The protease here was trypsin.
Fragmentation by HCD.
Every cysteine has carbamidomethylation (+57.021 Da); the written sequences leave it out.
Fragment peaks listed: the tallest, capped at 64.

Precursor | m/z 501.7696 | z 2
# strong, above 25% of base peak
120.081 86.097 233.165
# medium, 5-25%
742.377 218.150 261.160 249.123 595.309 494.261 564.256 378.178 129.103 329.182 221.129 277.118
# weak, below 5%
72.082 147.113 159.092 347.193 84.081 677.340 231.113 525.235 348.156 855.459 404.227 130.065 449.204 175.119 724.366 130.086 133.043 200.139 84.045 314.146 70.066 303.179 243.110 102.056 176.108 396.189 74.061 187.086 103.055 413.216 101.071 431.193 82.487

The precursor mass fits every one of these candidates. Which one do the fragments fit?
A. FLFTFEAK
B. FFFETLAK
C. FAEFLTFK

A, namely FLFTFEAK.

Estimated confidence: high, 99%
Fragment ions: 120.081 -> imm(F), 86.097 -> imm(L/I), 233.165 -> a2, 742.377 -> y6, 218.150 -> y2, 261.160 -> b2, 249.123 -> FT internal, 595.309 -> y5, 494.261 -> y4, 129.103 -> y1-H2O, 329.182 -> y3-H2O, 221.129 -> FT-CO internal, 277.118 -> FE internal, 147.113 -> y1, 347.193 -> y3, 84.081 -> imm(K-NH3), 231.113 -> FT-H2O internal, 525.235 -> FTFE internal, 348.156 -> FEA internal, 855.459 -> y7, 449.204 -> TFEA internal, 724.366 -> y6-H2O, 130.086 -> y1-NH3, 200.139 -> y2-H2O, 84.045 -> imm(E-H2O), 102.056 -> imm(E), 396.189 -> FTF internal, 74.061 -> imm(T)